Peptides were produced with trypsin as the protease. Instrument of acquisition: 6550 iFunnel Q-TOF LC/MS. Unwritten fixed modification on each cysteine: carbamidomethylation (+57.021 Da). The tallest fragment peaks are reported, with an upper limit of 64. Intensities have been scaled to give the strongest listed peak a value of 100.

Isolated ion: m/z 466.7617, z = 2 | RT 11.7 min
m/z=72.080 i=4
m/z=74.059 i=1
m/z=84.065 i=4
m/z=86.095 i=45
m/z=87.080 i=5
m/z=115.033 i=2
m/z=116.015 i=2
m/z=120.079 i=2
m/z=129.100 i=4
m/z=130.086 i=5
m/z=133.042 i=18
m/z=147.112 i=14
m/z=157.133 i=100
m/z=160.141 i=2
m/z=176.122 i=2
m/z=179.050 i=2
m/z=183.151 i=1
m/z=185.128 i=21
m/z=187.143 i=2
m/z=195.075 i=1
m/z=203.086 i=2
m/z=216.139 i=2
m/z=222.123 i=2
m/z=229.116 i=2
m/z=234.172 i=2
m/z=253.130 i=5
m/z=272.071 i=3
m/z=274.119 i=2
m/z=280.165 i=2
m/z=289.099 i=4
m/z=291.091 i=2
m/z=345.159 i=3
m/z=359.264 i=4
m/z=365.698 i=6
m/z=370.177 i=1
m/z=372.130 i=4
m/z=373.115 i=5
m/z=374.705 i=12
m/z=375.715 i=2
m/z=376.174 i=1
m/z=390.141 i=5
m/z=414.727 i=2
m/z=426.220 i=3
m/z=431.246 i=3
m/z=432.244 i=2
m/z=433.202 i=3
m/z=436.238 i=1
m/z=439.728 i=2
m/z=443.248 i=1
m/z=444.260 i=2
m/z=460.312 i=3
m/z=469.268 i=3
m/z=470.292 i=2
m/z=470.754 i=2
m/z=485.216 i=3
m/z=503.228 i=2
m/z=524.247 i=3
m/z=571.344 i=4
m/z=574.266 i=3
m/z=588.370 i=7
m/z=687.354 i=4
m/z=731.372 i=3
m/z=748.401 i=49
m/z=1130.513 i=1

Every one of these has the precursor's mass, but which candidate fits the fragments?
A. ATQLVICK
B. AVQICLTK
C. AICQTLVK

C fits best.

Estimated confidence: 99%
Assignments:
ion	m/z
y1	147.11
y3	359.26
y4	460.31
y5	588.37
y6	748.40
y6(2+)	374.71
y7(2+)	431.25
b2	185.13
b3	345.16
b5	574.27
b6	687.35
y1-NH3	130.09
y5-NH3	571.34
y6-NH3	731.37
y6-H2O(2+)	365.70
a2	157.13
internal-CQT-H2O	372.13
internal-CQT	390.14
internal-ICQT	503.23
imm(V)	72.08
imm(T)	74.06
imm(L/I)	86.10
imm(C(cam))	133.04